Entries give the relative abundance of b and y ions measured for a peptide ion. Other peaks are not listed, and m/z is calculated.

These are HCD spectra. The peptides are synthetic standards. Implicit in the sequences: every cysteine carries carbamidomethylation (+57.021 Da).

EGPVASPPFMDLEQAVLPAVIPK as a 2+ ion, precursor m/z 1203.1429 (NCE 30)
> 147.113 (7%) (y1)
> 187.071 (1%) (b2)
> 244.166 (79%) (y2)
> 284.124 (8%) (b3)
> 357.250 (19%) (y3)
> 383.193 (8%) (b4)
> 454.230 (16%) (b5)
> 456.318 (3%) (y4)
> 527.355 (2%) (y5)
> 541.262 (21%) (b6)
> 624.408 (52%) (y6)
> 638.314 (5%) (b7)
> 737.492 (23%) (y7)
> 836.560 (8%) (y8)
> 882.436 (5%) (b9)
> 933.016 (100%) (y17²⁺)
> 976.532 (6%) (y18²⁺)
> 1013.476 (4%) (b10)
> 1035.656 (6%) (y10)
> 1164.699 (7%) (y11)
> 1277.783 (6%) (y12)
> 1370.630 (3%) (b13)
> 1392.810 (8%) (y13)
> 1523.850 (4%) (y14)
> 1569.725 (3%) (b15)
> 1670.919 (2%) (y15)
> 1767.971 (9%) (y16)
> 1781.878 (2%) (b17)
> 1865.024 (22%) (y17)
> 1952.056 (6%) (y18)

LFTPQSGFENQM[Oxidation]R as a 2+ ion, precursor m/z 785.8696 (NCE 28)
> 175.119 (2%) (y1)
> 261.160 (20%) (b2)
> 322.154 (1%) (y2)
> 362.207 (10%) (b3)
> 450.213 (1%) (y3)
> 556.743 (2%) (y9²⁺)
> 564.256 (5%) (y4)
> 587.319 (1%) (b5)
> 605.269 (100%) (y10²⁺)
> 655.793 (36%) (y11²⁺)
> 674.351 (1%) (b6)
> 693.298 (5%) (y5)
> 840.367 (4%) (y6)
> 897.388 (10%) (y7)
> 984.420 (21%) (y8)
> 1112.479 (4%) (y9)
> 1209.532 (27%) (y10)
> 1310.579 (4%) (y11)

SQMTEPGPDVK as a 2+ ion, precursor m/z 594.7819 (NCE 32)
> 147.113 (5%) (y1)
> 216.098 (74%) (b2)
> 246.181 (10%) (y2)
> 258.145 (1%) (y5²⁺)
> 306.671 (1%) (y6²⁺)
> 347.138 (7%) (b3)
> 361.208 (1%) (y3)
> 448.186 (4%) (b4)
> 458.261 (9%) (y4)
> 515.282 (7%) (y5)
> 612.335 (100%) (y6)
> 741.378 (8%) (y7)
> 828.356 (1%) (b8)
> 842.425 (27%) (y8)
> 973.466 (41%) (y9)
> 1042.451 (1%) (b10)

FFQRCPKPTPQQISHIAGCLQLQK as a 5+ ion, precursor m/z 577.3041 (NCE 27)
> 147.113 (19%) (y1)
> 194.631 (2%) (y3²⁺)
> 275.171 (8%) (y2)
> 295.144 (7%) (b2)
> 315.203 (6%) (y5²⁺)
> 388.199 (9%) (b9³⁺)
> 388.255 (44%) (y3)
> 420.550 (5%) (b10³⁺)
> 463.236 (20%) (b11³⁺)
> 482.745 (3%) (b7²⁺)
> 505.922 (7%) (b12³⁺)
> 516.314 (36%) (y4)
> 531.271 (5%) (b8²⁺)
> 581.795 (100%) (b9²⁺)
> 584.319 (10%) (y10²⁺)
> 618.314 (14%) (b15³⁺)
> 627.835 (23%) (y11²⁺)
> 629.398 (17%) (y5)
> 630.321 (12%) (b10²⁺)
> 640.344 (6%) (y17³⁺)
> 656.009 (14%) (b16³⁺)
> 679.688 (19%) (b17³⁺)
> 684.377 (29%) (y12²⁺)
> 694.351 (31%) (b11²⁺)
> 698.695 (44%) (b18³⁺)
> 748.406 (29%) (y13²⁺)
> 752.038 (49%) (b19³⁺)
> 758.380 (19%) (b12²⁺)
> 789.733 (6%) (b20³⁺)
> 812.435 (6%) (y14²⁺)
> 832.419 (6%) (b21³⁺)
> 846.450 (10%) (y7)
> 917.487 (13%) (y8)
> 926.967 (5%) (b15²⁺)
> 1030.571 (6%) (y9)

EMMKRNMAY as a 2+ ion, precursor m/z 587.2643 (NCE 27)
> 182.081 (56%) (y1)
> 253.118 (34%) (y2)
> 261.090 (69%) (b2)
> 384.159 (4%) (y3)
> 391.703 (11%) (y6²⁺)
> 392.131 (6%) (b3)
> 395.689 (5%) (b6²⁺)
> 457.223 (74%) (y7²⁺)
> 461.209 (19%) (b7²⁺)
> 496.727 (100%) (b8²⁺)
> 498.202 (1%) (y4)
> 520.226 (1%) (b4)
> 522.743 (80%) (y8²⁺)
> 654.303 (43%) (y5)
> 676.327 (8%) (b5)
> 782.398 (41%) (y6)
> 790.370 (7%) (b6)
> 913.438 (65%) (y7)
> 921.410 (12%) (b7)
> 992.447 (17%) (b8)
> 1044.479 (4%) (y8)